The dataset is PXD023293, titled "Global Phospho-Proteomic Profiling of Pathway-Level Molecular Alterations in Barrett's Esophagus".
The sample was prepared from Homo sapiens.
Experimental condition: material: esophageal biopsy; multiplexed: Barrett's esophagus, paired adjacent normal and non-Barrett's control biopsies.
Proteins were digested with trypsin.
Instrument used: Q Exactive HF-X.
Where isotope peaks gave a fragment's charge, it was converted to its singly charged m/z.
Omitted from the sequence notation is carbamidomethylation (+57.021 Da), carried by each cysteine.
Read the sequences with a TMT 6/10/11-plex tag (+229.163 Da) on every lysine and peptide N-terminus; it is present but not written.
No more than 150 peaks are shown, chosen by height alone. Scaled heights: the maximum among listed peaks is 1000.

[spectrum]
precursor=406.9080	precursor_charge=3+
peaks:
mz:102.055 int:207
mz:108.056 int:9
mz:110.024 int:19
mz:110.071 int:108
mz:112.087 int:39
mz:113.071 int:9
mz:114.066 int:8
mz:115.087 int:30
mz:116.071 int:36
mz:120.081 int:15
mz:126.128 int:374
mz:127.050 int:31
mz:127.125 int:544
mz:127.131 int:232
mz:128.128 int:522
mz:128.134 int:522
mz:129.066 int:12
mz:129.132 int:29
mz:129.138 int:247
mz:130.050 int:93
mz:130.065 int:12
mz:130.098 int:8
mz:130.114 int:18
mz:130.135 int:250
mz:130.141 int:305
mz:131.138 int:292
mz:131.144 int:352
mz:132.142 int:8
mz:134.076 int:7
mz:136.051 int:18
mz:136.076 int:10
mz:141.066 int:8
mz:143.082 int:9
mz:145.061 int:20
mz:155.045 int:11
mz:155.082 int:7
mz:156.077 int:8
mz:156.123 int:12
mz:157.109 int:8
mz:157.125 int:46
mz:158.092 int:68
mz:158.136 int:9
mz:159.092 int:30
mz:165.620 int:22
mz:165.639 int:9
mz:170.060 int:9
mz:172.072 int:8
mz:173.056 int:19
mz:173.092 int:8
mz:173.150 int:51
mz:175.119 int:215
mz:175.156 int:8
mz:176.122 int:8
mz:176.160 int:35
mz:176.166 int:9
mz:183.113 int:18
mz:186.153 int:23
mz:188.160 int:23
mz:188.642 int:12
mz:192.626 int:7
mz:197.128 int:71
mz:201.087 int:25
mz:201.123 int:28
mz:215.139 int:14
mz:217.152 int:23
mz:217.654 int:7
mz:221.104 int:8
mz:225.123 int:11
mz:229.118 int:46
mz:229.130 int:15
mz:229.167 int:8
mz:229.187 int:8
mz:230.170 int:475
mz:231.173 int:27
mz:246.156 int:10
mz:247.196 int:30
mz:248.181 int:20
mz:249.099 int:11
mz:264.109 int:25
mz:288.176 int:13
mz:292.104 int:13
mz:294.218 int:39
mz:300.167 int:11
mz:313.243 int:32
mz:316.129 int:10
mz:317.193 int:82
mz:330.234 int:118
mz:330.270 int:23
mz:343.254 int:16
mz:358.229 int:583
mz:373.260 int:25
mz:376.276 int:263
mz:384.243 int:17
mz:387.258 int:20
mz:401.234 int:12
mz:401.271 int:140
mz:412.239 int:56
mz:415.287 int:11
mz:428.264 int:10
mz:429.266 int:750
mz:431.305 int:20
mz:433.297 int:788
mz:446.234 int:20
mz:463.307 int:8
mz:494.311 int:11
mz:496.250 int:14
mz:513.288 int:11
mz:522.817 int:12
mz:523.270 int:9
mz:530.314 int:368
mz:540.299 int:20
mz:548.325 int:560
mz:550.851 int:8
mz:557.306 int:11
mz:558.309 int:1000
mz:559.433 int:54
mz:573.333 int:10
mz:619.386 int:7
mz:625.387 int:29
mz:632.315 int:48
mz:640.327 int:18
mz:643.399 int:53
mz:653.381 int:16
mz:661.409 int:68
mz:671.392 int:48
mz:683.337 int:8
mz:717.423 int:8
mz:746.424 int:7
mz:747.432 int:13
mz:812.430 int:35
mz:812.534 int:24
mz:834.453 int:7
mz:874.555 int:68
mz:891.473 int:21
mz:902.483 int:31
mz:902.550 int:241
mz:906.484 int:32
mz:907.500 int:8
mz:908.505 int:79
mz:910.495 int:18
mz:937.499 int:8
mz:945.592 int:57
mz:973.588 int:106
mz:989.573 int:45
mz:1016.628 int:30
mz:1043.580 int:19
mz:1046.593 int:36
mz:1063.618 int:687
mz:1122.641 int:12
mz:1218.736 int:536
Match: QAELDGK
Probability correct: 0.95
PTMs: only the fixed ones
Error: +0.0 ppm
Intensity explained: 70%
Protein match: Desmoplakin (DSP, P15924)
Location: 1085-1091
Species: Homo sapiens
Fragment ions:
y1	376.276
y1(2+)	188.642
y2	433.297
y2(2+)	217.152
y3	548.325
y4	661.409
b1	358.229
b2	429.266
b3	558.309
b4	671.392
y2-H2O	415.287
y4-H2O	643.399
b2-NH3	412.239
b3-H2O	540.299
b4-H2O	653.381
a1	330.234
a2	401.271
a3	530.314
prec-NH3(3+)	401.234
int. DG-CO	145.061
int. DG	173.056
int. AE-CO	173.092
int. AE	201.087
int. LD-CO	201.123
int. LD	229.118
E immonium	102.055
cleaved tag	230.170
reporter ion	126.128
reporter ion	127.125
reporter ion	127.131
reporter ion	128.128
reporter ion	128.134
reporter ion	129.132
reporter ion	129.138
reporter ion	130.135
reporter ion	130.141
reporter ion	131.138
reporter ion	131.144
reporter ion 13C	132.142
y2(2+) 13C	217.654
cleaved tag 13C	231.173